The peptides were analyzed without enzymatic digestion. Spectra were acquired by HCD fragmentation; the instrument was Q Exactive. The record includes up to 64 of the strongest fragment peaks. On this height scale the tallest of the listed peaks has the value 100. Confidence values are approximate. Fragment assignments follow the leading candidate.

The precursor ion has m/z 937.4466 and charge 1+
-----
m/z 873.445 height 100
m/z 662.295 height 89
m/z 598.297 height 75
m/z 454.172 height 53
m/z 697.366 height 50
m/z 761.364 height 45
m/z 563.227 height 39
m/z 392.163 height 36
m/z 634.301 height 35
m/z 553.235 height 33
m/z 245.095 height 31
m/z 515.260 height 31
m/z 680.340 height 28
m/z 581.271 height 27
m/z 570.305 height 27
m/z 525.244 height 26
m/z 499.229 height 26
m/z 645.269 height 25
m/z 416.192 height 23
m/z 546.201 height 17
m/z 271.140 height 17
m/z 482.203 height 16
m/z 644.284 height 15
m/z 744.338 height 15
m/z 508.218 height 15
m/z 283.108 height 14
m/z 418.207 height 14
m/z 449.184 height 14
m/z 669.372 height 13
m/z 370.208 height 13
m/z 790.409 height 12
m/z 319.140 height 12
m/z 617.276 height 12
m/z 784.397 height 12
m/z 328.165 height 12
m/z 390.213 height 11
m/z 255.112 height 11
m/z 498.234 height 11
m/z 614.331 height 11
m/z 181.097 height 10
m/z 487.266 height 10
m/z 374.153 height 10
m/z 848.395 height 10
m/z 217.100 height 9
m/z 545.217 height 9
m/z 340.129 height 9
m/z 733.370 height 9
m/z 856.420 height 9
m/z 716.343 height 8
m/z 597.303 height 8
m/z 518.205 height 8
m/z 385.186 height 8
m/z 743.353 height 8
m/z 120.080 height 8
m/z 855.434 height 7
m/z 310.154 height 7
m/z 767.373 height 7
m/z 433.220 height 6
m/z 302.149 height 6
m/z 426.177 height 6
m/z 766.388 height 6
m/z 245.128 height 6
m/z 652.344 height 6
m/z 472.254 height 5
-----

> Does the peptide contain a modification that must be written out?
Yes. To report: oxidation on M1.

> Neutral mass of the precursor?
From (m/z − 1.00728) × 1 we get 936.439 Da.

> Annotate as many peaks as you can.
y8 at 790.409; b2 +M[+15.9949]P at 245.095; b3 +F at 392.163; b4 +G at 449.184; b5 +N at 563.227; b6 +V at 662.295; b7 +V at 761.364; b8 +S at 848.395; b2-CH4SO at 181.097; b3-CH4SO at 328.165; b4-CH4SO at 385.186; b5-CH4SO at 499.229; b5-H2O at 545.217; b5-NH3 at 546.201; b6-CH4SO at 598.297; b6-H2O at 644.284; b6-NH3 at 645.269; b7-CH4SO at 697.366; b7-H2O at 743.353; b7-NH3 at 744.338; b8-CH4SO at 784.397; a2 at 217.100; a6 at 634.301; a7 at 733.370; precursor-CH4SO at 873.445; int GNV at 271.140; int PFG at 302.149; int FGN at 319.140; int GNVV at 370.208; int PFGN at 416.192; int FGNV at 418.207; int PFGNV at 515.260; int PFGNVV at 614.331; imm(F) at 120.080

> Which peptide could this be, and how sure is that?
{"M[+15.9949]PFGNVVSA": "99%"}

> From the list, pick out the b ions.
b2, b3, b4, b5, b6, b7 and b8.

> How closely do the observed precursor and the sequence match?
The expected m/z is 937.4448, making the error +1.9 ppm.

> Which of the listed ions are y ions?
y8.